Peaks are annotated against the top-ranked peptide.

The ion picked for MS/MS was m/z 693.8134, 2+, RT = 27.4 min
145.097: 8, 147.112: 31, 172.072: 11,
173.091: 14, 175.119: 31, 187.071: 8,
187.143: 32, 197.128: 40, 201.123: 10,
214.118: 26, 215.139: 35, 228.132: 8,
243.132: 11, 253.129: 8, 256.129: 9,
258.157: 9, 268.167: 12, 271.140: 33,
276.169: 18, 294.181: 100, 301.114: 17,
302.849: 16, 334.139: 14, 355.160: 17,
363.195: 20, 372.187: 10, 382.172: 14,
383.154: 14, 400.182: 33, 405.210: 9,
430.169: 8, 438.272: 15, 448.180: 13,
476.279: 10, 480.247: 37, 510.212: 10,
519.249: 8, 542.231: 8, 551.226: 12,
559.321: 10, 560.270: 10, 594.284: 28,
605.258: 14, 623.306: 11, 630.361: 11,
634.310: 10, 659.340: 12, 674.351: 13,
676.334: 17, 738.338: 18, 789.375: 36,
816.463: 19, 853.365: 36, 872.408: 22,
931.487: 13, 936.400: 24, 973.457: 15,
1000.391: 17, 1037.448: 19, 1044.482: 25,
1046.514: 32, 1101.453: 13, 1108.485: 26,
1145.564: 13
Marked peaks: 175.119 = y1 +R | 276.169 = y2 +T | 363.195 = y3 +S | 476.279 = y4 +L | 623.306 = y5 +M(+15.99) | 738.338 = y6 +D | 853.365 = y7 +D | 1000.391 = y8 +M(+15.99) | 1101.453 = y9 +T | 551.226 = y9²⁺ | 215.139 = b2 +IT | 258.157 = y2-H2O | 936.400 = y8-CH4SO | 1037.448 = y9-CH4SO | 542.231 = y9-H2O²⁺ | 1108.485 = y10-CH4SO | 197.128 = b2-H2O | 268.167 = b3-H2O | 187.143 = a2
Peptide call: ITATM(+15.99)DDM(+15.99)LSTR (high)
Mods: oxidation on M5 and oxidation on M8
Explained intensity: 32%
Bond coverage: 10 of 11
From protein: AT-rich interactive domain-containing protein 1A (ARID1A, O14497)
Species: Homo sapiens
Neutral mass: 1385.612 Da

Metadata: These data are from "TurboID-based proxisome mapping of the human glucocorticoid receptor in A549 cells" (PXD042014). The biological source of the sample is Homo sapiens. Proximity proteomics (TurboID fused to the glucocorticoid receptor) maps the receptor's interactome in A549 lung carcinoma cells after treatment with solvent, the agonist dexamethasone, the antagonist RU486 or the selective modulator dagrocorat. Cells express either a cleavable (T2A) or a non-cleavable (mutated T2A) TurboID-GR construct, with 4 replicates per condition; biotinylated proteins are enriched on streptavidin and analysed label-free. Conditions of this sample: strain: A549; material: cells; extract: streptavidin pull-down of biotinylated proteins. Enzyme: trypsin. Instrument: Q Exactive HF (fragmentation by HCD).